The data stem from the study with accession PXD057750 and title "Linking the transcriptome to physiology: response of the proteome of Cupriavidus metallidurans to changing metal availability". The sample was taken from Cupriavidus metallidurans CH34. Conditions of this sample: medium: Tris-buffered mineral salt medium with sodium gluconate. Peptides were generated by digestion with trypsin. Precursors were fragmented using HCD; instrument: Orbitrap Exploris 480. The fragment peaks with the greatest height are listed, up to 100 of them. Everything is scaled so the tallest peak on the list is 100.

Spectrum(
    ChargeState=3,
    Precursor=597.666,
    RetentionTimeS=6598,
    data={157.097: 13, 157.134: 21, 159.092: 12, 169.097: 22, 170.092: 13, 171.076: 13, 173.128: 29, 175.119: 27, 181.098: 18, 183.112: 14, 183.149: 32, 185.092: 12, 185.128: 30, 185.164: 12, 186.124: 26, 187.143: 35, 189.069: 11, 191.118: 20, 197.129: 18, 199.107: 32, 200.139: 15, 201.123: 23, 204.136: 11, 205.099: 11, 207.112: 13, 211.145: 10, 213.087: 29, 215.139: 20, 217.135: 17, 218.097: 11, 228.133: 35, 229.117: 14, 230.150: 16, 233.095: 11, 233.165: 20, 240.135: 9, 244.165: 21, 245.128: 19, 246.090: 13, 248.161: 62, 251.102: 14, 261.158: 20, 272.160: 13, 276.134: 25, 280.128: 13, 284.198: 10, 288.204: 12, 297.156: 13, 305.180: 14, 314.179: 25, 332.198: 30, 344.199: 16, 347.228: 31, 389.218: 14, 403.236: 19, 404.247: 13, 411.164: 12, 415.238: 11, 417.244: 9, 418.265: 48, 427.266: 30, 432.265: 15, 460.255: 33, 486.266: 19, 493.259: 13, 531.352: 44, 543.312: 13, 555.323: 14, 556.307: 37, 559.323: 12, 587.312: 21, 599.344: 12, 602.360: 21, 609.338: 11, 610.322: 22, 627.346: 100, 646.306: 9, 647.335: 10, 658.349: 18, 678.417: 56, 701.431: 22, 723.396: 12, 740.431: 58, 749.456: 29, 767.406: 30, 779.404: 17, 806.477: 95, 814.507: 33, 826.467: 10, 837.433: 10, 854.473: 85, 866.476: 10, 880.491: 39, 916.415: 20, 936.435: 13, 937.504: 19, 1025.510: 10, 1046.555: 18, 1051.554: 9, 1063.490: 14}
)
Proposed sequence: K(cam)QIEALNMGAFLAVTK [tentative, 50%]; else (cam)-KQIEALNMGAFLAVTK [tentative, 40%]
The doubt is over which residue is modified.
From protein: Probable cytosol aminopeptidase (pepA, Q1LJJ6) | Protein's organism: Cupriavidus metallidurans | Measured neutral mass: 1789.976 Da
Ions assigned for the first candidate: [(248.16, "y(2)"), (347.23, "y(3)"), (418.27, "y(4)"), (531.35, "y(5)"), (678.42, "y(6)"), (749.46, "y(7)"), (806.48, "y(8)"), (1051.55, "y(10)"), (314.18, "b(2)"), (427.27, "b(3)"), (556.31, "b(4)"), (627.35, "b(5)"), (740.43, "b(6)"), (854.47, "b(7)"), (493.26, "b(8) 2+"), (230.15, "y(2)-H2O"), (201.12, "y(4)-NH3 2+"), (460.26, "y(9)-H2O 2+"), (297.16, "b(2)-NH3"), (609.34, "b(5)-H2O"), (610.32, "b(5)-NH3"), (723.40, "b(6)-NH3"), (1025.51, "b(9)-NH3"), (157.13, "internal-AL-CO"), (185.13, "internal-AL"), (189.07, "internal-MG"), (200.14, "internal-LN-CO"), (218.10, "internal-NM-CO"), (228.13, "internal-LN"), (233.17, "internal-FL-CO"), (246.09, "internal-NM"), (261.16, "internal-FL"), (272.16, "internal-AVT"), (276.13, "internal-GAF"), (284.20, "internal-LAV"), (332.20, "internal-AFL"), (389.22, "internal-GAFL"), (403.24, "internal-AFLA")]